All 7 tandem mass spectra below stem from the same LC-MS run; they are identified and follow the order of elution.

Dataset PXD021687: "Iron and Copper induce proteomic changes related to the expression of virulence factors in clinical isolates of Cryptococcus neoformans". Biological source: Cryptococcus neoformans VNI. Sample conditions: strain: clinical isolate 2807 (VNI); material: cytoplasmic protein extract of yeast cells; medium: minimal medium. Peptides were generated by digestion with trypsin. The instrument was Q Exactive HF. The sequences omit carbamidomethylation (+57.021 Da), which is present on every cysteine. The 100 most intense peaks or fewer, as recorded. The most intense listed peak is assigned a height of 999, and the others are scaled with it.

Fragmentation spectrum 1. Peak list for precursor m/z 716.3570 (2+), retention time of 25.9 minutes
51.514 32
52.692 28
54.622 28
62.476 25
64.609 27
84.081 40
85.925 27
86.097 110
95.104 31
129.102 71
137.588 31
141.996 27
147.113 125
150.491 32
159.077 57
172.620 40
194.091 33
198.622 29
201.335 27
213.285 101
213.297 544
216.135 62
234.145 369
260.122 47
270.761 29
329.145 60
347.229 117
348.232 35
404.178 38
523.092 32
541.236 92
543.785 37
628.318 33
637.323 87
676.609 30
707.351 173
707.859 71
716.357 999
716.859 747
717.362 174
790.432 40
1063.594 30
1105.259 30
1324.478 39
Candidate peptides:
- SATSGHTGSLGEISK, very high, 99%
Backbone bonds with an ion: 8 of 14 | Measured neutral mass: 1430.699 Da
Peak assignments:
84.081,imm. K-17
86.097,imm. L/I
129.102,y1-18
147.113,y1
159.077,b2
216.135,y2-18
234.145,y2
260.122,b3
329.145,b4-18
347.229,y3
348.232,y3 isotope
404.178,b5
541.236,b6
628.318,y13-18^2
637.323,y13^2
707.351,precursor-18^2
707.859,precursor-18^2 isotope
716.357,precursor^2
716.859,precursor^2 isotope
717.362,precursor^2 2nd isotope
790.432,y8

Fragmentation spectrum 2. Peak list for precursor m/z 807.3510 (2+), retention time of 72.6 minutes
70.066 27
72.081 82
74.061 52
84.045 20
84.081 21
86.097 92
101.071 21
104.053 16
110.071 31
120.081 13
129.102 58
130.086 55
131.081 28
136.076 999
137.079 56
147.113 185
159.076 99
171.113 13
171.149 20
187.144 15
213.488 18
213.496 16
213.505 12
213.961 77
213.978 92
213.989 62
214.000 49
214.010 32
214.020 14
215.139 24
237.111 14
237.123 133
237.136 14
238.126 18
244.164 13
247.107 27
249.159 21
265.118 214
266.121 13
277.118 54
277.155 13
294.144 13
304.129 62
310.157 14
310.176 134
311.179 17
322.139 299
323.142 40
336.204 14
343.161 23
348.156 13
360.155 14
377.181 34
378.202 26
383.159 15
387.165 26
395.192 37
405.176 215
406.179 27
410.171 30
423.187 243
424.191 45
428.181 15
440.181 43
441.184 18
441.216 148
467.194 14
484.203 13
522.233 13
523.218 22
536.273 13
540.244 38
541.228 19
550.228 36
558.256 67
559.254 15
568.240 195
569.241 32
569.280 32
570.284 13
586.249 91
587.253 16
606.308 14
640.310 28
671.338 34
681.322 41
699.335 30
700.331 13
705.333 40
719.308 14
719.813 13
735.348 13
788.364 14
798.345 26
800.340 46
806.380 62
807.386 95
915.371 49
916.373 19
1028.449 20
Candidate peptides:
- TGYTYIDCAQMYK, very high, 99%
Backbone bonds with an ion: 11 of 12 | Measured neutral mass: 1612.687 Da
Peak assignments:
74.061,a1
84.045,imm. Q-17
84.081,imm. K-17
86.097,imm. L/I
101.071,imm. Q
104.053,imm. M
129.102,y1-18
130.086,y1-17
131.081,a2
136.076,imm. Y
137.079,imm. Y isotope
147.113,y1
159.076,b2
237.123,internal-YT-28
238.126,internal-YT-28 isotope
247.107,internal-YT-18
249.159,internal-YI-28
265.118,internal-YT
266.121,internal-YT isotope
277.155,internal-YI
294.144,a3
304.129,b3-18
310.176,y2
311.179,y2 isotope
322.139,b3
323.142,b3 isotope
378.202,internal-TYI
395.192,a4
405.176,b4-18
406.179,b4-18 isotope
410.171,internal-YTY-18
423.187,b4
424.191,b4 isotope
428.181,internal-YTY
441.216,y3
558.256,a5
568.240,b5-18
569.241,b5-18 isotope
569.280,y4
570.284,y4 isotope
586.249,b5
587.253,b5 isotope
640.310,y5
671.338,a6
681.322,b6-18
699.335,b6
719.308,y11-18^2
719.813,y11-18^2 isotope
798.345,precursor-18^2
800.340,y6
915.371,y7
916.373,y7 isotope
1028.449,y8

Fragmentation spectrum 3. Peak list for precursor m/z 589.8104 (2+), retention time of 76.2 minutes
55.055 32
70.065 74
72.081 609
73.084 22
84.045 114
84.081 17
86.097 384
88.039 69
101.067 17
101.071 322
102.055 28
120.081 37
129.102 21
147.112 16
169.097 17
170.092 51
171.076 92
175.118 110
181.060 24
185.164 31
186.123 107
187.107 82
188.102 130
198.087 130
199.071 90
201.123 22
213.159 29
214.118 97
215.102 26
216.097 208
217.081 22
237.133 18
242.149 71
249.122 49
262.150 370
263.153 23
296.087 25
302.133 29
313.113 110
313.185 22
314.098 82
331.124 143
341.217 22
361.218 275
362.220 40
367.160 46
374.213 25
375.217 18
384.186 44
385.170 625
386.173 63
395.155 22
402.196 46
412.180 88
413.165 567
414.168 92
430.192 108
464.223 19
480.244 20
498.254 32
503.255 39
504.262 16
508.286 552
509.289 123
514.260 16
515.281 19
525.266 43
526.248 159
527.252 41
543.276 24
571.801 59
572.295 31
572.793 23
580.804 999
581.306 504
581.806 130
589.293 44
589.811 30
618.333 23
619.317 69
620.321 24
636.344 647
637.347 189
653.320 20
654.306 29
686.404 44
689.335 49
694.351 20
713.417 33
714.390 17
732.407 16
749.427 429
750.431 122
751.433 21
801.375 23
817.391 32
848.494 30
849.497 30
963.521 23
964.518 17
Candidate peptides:
- QSDVLQFVSR, very high, 99%
Backbone bonds with an ion: 8 of 9 | Measured neutral mass: 1177.606 Da
Peak assignments:
72.081,imm. V
73.084,imm. V isotope
84.045,imm. Q-17
86.097,imm. L/I
88.039,imm. D
101.071,a1
120.081,imm. F
169.097,internal-VS-18
175.118,y1
185.164,internal-VL-28
187.107,internal-VS
188.102,a2
198.087,b2-18
199.071,b2-17
213.159,internal-VL
215.102,internal-DV
216.097,b2
242.149,internal-LQ
262.150,y2
263.153,y2 isotope
302.133,internal-SDV
313.113,b3-18
314.098,b3-17
331.124,b3
341.217,internal-VLQ
361.218,y3
362.220,y3 isotope
402.196,a4
412.180,b4-18
413.165,b4-17
414.168,b4-17 isotope
430.192,b4
508.286,y4
509.289,y4 isotope
515.281,a5
525.266,b5-18
526.248,b5-17
527.252,b5-17 isotope
543.276,b5
580.804,precursor-18^2
581.306,precursor-18^2 isotope
581.806,precursor-18^2 2nd isotope
589.811,precursor^2
618.333,y5-18
619.317,y5-17
620.321,y5-17 isotope
636.344,y5
637.347,y5 isotope
653.320,b6-18
654.306,b6-17
732.407,y6-17
749.427,y6
750.431,y6 isotope
751.433,y6 2nd isotope
801.375,b7-17
848.494,y7
849.497,y7 isotope
963.521,y8
964.518,y8 isotope

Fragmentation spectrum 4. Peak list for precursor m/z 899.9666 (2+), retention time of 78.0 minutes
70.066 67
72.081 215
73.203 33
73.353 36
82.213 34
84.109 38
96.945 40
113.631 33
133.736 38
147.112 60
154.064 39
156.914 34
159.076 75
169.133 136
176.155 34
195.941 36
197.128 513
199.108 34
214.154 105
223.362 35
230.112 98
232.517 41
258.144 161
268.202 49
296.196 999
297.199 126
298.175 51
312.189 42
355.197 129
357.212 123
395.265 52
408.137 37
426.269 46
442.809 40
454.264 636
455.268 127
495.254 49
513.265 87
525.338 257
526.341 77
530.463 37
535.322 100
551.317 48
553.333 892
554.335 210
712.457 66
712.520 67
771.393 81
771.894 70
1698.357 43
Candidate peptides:
- TGVPVVPGTPGPVESYDK, high, 90%
Backbone bonds with an ion: 6 of 17 | Measured neutral mass: 1797.919 Da
Peak assignments:
70.066,imm. P
72.081,imm. V
147.112,y1
159.076,b2
169.133,internal-VP-28
197.128,internal-VP
199.108,internal-TP
258.144,b3
296.196,internal-VPV
297.199,internal-VPV isotope
355.197,b4
395.265,internal-VPVV
426.269,a5
454.264,b5
455.268,b5 isotope
525.338,a6
526.341,a6 isotope
535.322,b6-18
551.317,internal-PVVPGT
553.333,b6
554.335,b6 isotope
771.393,y15^2
771.894,y15^2 isotope

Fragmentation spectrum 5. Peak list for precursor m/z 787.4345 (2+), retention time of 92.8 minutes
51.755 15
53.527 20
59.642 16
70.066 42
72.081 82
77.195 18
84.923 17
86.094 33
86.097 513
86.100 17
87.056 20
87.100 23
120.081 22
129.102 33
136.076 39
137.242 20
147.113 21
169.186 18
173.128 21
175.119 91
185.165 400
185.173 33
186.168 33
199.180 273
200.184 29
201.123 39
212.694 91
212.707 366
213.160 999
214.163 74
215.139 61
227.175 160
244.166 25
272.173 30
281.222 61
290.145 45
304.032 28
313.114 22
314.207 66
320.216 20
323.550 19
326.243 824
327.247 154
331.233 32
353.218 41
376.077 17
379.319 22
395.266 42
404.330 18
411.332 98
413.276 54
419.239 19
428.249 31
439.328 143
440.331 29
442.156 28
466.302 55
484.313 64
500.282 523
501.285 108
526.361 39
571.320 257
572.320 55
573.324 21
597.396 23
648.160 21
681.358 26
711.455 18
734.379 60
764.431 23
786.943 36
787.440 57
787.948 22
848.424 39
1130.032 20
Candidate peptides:
- IVLISAENYAPIDR, very high, 99%
Backbone bonds with an ion: 11 of 13 | Measured neutral mass: 1572.854 Da
Peak assignments:
70.066,imm. P
72.081,imm. V
86.097,imm. L/I
87.056,imm. N
87.100,imm. L/I isotope
136.076,imm. Y
173.128,internal-IS-28
175.119,y1
185.165,a2
186.168,a2 isotope
199.180,internal-LI-28
200.184,internal-LI-28 isotope
201.123,internal-IS
213.160,b2
214.163,b2 isotope
227.175,internal-LI
290.145,y2
314.207,internal-LIS
326.243,b3
327.247,b3 isotope
411.332,a4
413.276,internal-VLIS
439.328,b4
440.331,b4 isotope
500.282,y4
501.285,y4 isotope
526.361,b5
571.320,y5
572.320,y5 isotope
573.324,y5 2nd isotope
597.396,b6
681.358,y12^2
734.379,y6
848.424,y7

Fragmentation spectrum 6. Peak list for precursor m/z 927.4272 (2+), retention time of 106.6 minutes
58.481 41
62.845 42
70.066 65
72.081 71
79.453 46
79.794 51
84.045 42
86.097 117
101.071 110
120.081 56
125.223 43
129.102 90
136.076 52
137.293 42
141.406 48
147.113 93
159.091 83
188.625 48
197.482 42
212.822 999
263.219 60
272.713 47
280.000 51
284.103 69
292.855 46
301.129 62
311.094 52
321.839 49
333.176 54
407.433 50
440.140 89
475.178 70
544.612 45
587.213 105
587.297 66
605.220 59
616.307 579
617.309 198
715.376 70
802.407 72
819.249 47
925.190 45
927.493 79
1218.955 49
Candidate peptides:
- QSDGSFMAEVSVPWGEK, high, 90%
Backbone bonds with an ion: 6 of 16 | Measured neutral mass: 1852.840 Da
Peak assignments:
70.066,imm. P
72.081,imm. V
84.045,imm. E-18
101.071,a1
120.081,imm. F
129.102,y1-18
147.113,y1
159.091,imm. W
333.176,y3
475.178,b5
605.220,b6-17
616.307,y5
617.309,y5 isotope
715.376,y6
802.407,y7

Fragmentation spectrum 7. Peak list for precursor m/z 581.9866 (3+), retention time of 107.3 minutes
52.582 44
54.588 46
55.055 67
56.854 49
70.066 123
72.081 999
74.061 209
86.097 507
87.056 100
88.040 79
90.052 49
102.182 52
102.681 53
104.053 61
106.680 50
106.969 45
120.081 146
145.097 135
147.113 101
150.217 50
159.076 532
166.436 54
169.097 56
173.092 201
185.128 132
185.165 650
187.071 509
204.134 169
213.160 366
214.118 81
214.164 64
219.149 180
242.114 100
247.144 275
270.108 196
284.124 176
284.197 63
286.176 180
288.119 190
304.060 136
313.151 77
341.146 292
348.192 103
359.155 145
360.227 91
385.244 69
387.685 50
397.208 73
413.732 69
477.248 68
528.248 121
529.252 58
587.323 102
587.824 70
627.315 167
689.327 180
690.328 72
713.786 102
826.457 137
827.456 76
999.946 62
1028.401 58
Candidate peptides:
- DATALVFVTPHQFLGK, high, 90%
Backbone bonds with an ion: 7 of 15 | Measured neutral mass: 1742.938 Da
Peak assignments:
70.066,imm. P
72.081,imm. V
74.061,y1^2
86.097,imm. L/I
88.040,a1
120.081,imm. F
145.097,internal-AT-28
147.113,y1
159.076,a2
173.092,internal-AT
185.128,internal-AL
185.165,internal-LV-28
187.071,b2
204.134,y2
213.160,internal-LV
214.164,internal-LV isotope
219.149,internal-VF-28
247.144,internal-VF
270.108,b3-18
284.197,internal-ALV
286.176,internal-TAL
288.119,b3
341.146,b4-18
348.192,internal-FVT
359.155,b4
360.227,internal-LVF
385.244,internal-TALV
413.732,y7^2
587.323,y10^2
587.824,y10^2 isotope
826.457,y7
827.456,y7 isotope